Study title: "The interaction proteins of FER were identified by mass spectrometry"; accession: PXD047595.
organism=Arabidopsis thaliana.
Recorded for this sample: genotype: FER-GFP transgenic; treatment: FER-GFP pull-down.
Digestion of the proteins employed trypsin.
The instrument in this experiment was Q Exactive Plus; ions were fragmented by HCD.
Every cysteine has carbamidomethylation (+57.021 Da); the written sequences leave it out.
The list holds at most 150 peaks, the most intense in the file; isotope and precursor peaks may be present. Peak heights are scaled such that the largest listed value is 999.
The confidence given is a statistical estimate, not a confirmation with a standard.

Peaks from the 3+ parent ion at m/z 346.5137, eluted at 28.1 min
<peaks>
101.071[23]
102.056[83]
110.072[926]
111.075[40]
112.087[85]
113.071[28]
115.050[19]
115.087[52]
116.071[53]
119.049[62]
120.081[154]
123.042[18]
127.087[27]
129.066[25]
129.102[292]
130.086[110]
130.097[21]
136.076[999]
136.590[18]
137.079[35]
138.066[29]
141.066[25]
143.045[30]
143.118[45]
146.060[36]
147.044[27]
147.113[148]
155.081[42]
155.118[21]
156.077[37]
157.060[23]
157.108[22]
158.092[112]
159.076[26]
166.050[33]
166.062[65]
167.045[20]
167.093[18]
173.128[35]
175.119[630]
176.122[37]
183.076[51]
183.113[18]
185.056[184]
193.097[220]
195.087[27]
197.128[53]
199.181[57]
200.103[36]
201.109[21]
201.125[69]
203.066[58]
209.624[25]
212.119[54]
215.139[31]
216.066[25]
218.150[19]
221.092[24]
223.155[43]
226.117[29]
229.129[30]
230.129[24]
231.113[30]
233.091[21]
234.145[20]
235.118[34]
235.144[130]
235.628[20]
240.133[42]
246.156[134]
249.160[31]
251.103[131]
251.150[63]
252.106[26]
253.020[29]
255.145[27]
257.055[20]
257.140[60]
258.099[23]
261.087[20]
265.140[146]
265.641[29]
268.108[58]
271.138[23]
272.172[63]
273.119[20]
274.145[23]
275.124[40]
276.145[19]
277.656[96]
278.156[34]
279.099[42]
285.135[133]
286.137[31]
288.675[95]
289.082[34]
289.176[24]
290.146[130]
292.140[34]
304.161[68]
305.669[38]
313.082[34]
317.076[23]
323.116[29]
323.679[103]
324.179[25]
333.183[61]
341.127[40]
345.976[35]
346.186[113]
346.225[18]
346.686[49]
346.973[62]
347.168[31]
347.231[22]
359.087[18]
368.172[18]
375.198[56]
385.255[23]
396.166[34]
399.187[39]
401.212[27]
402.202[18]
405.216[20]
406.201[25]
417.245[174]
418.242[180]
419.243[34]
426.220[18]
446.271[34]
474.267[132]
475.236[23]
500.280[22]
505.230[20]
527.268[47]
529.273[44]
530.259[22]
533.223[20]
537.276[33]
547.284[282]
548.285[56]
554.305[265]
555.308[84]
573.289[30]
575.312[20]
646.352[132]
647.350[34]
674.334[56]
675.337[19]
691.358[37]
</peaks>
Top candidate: AQFHHLER
Probability: 0.99
Mods: none; Theoretical neutral mass: 1036.5203 Da; Mass error: -1.0 ppm; Explained intensity: 30%; Bond coverage: 6 of 7; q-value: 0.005; Precursor neutral mass: 1036.519 Da
Marked peaks:
Q immonium	101.071
E immonium	102.056
H immonium	110.072
H immonium isotope	111.075
R-NH3 immonium	112.087
F immonium	120.081
y1-H2O	157.108
y1-NH3	158.092
y1	175.119
y1 isotope	176.122
b2-NH3	183.076
b2	200.103
y4++	277.656
y4++ isotope	278.156
y2	304.161
y3	417.245
y7-NH3++	475.236
y4-NH3	537.276
y4	554.305
y4 isotope	555.308
y5-NH3	674.334
y5-NH3 isotope	675.337
y5	691.358